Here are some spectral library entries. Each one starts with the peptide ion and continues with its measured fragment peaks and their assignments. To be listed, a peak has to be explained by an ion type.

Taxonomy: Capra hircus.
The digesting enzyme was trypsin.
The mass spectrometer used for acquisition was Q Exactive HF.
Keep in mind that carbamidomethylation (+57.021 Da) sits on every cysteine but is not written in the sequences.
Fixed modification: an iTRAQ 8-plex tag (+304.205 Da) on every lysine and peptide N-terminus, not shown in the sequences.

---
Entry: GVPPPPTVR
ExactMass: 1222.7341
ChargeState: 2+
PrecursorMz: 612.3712
data:
- [158.093, 3, "y(1)-NH3"]
- [167.118, 3, "internal PP-CO"]
- [175.119, 19, "y(1)"]
- [195.113, 8, "internal PP"]
- [274.188, 2, "y(2)"]
- [285.175, 4, "y(5)++"]
- [296.161, 2, "internal PPT"]
- [298.176, 2, "internal PTV"]
- [333.700, 3, "y(6)++"]
- [362.229, 94, "b(1)"]
- [382.228, 2, "y(7)++"]
- [393.214, 2, "internal PPPT"]
- [395.228, 4, "internal PPTV"]
- [433.302, 42, "a(2)"]
- [455.262, 4, "y(4)-NH3"]
- [461.298, 41, "b(2)"]
- [472.284, 6, "y(4)"]
- [490.267, 2, "internal PPPPT"]
- [492.283, 2, "internal PPPTV"]
- [552.315, 15, "y(5)-NH3"]
- [558.352, 3, "b(3)"]
- [569.341, 20, "y(5)"]
- [649.367, 17, "y(6)-NH3"]
- [666.395, 26, "y(6)"]
- [745.437, 3, "y(7)-H2O"]
- [746.419, 25, "y(7)-NH3"]
- [763.446, 100, "y(7)"]
- [862.509, 7, "y(8)"]
Estimated confidence: confident, 99%